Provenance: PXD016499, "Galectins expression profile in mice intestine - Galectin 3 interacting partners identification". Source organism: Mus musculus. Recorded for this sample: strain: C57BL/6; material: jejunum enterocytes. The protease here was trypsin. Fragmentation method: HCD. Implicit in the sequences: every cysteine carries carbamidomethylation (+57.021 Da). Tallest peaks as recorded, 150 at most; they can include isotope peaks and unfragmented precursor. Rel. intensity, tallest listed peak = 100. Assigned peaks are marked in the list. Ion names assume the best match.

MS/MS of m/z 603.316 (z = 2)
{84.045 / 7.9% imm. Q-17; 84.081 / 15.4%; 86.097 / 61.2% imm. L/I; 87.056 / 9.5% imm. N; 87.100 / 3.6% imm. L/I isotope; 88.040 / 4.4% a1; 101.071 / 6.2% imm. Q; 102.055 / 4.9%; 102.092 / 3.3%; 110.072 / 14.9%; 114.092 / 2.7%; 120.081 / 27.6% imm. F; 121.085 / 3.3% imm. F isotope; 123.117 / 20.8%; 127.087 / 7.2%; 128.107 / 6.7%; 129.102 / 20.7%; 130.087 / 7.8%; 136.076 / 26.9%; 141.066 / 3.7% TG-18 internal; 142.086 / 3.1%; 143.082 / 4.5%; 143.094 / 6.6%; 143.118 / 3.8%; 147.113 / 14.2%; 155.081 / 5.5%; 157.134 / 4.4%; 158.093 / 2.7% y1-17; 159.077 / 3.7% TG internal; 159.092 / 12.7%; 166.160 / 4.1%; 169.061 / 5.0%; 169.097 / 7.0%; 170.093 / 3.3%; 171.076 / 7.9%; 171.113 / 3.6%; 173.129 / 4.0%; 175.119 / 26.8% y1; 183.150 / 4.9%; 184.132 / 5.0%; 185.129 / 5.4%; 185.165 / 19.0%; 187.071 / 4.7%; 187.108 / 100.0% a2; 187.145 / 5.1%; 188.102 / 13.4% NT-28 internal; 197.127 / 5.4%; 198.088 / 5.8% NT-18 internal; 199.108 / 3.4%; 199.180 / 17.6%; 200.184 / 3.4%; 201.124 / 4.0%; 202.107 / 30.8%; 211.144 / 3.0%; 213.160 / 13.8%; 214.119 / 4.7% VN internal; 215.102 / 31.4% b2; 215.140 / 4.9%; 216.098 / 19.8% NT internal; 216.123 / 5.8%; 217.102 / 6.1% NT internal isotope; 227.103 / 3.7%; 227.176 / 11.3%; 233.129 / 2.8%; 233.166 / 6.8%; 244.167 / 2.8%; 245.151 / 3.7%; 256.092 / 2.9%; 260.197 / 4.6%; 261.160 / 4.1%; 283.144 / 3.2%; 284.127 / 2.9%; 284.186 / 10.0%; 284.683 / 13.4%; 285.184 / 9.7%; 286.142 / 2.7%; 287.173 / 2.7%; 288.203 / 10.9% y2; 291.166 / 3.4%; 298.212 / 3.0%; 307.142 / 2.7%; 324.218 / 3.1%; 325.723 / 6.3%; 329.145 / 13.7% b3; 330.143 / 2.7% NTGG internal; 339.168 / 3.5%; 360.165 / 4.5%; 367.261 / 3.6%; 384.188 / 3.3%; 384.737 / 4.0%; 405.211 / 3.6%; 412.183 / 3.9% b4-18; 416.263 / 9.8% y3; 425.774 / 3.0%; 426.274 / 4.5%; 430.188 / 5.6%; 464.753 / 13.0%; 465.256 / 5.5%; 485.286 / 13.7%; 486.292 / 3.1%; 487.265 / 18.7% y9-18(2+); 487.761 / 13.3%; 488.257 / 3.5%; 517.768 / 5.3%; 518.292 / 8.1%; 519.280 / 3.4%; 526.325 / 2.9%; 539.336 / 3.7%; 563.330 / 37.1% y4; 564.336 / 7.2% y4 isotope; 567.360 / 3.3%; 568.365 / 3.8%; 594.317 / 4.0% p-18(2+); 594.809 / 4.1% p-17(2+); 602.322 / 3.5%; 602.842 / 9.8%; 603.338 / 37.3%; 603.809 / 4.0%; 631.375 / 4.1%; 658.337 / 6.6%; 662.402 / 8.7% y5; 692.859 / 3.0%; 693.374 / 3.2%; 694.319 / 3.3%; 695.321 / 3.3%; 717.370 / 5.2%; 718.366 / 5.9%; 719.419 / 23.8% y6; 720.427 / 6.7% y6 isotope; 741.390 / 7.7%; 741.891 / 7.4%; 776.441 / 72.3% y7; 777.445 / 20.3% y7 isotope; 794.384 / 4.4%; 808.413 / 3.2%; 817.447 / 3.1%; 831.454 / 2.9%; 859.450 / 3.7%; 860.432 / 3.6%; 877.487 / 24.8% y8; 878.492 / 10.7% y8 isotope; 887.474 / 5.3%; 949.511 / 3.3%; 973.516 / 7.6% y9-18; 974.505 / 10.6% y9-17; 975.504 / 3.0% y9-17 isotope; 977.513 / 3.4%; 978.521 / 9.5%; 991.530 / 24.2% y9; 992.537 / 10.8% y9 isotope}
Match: DVNTGGVFQLR (very strong)
Mods: none; Monoisotopic mass: 1204.6200 Da; Matched intensity: 48%; Cleavages seen: 9 of 10; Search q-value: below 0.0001; Taxon: Mus musculus; Measured neutral mass: 1204.617 Da; Order not shown by the fragments: D1-V2